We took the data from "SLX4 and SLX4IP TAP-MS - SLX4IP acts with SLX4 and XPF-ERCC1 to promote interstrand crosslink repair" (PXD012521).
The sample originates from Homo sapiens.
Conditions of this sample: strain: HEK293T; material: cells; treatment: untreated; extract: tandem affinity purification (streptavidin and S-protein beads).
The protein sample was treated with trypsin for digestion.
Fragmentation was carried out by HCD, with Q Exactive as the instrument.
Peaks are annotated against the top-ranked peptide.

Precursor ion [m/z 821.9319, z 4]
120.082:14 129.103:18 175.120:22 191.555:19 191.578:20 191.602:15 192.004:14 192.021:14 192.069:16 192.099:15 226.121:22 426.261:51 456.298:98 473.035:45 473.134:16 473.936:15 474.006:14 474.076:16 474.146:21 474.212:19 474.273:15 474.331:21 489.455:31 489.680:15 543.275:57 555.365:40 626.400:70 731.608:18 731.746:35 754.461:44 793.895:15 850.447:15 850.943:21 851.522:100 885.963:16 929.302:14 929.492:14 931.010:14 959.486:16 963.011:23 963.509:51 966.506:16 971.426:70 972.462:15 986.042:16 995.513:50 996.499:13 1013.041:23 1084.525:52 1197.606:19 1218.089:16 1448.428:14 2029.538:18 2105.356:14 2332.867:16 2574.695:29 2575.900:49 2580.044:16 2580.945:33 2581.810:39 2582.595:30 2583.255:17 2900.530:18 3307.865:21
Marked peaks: 175.120 [y1]; 456.298 [y4]; 555.365 [y5]; 626.400 [y6]; 754.461 [y8]; 851.522 [y9]; 426.261 [y9^2]; 793.895 [y15^2]; 850.447 [y16^2]; 885.963 [y17^2]; 959.486 [y18^2]; 543.275 [b5]; 971.426 [b9]; 1084.525 [b10]; 1197.606 [b11]; 226.121 [internal PGA]; 850.943 [y16^2 M+1]
What it could be: {"KVDEAPSEDLLVAM[Oxidation]ALSRSEM[Oxidation]EPGAAVPALR": "90%"}
Calculated mass: 3283.6428 Da | Error: +16.9 ppm | Backbone bonds with an ion: 14 of 30 | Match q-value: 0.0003 | Protein: Structure-specific endonuclease subunit SLX4 (SLX4, Q8IY92) | Protein's organism: Homo sapiens